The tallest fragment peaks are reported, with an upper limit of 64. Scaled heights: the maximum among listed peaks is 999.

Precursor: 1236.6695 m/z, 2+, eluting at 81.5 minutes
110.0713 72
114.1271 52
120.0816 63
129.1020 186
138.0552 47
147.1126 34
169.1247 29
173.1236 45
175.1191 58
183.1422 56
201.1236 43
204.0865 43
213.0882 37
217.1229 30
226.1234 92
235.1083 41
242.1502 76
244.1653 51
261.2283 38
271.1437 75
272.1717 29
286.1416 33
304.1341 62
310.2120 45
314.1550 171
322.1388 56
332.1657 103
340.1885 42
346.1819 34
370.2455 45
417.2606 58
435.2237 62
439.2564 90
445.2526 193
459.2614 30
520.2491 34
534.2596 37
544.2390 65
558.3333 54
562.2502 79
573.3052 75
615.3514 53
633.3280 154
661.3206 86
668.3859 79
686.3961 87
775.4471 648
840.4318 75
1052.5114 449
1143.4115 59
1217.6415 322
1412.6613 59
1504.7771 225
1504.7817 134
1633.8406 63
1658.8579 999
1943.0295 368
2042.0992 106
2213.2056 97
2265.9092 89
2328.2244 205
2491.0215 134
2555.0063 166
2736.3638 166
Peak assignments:
y1 175.1191
y7 775.4471
y15 1658.8579
b2 201.1236
b3 332.1657
b4 445.2526
b5 558.3333
b6 615.3514
b7 686.3961
b3-H2O 314.1550
b7-H2O 668.3859
internal-IGA 242.1502
internal-ADV 286.1416
internal-TMI 346.1819
internal-IGAK 370.2455
internal-TMII 459.2614
Rank 1: VTMIIGAKPWLADVSDPLYVAGR [0.90]
PTMs: none
Chemical formula: C114H182N28O31S
Precursor error: -0.1 ppm
Share of listed intensity explained: 37%
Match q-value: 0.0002
Observed mass: 2471.324 Da
Stretches of unproven order: V1-T2, P9-D16, P17-G22

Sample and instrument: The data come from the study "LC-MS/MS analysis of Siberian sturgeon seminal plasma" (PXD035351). The analysed material came from Acipenser baerii. Sample conditions: material: seminal plasma; treatment: LH-RH injection. The proteins had been digested by trypsin. Instrument for these spectra: Orbitrap Exploris 480.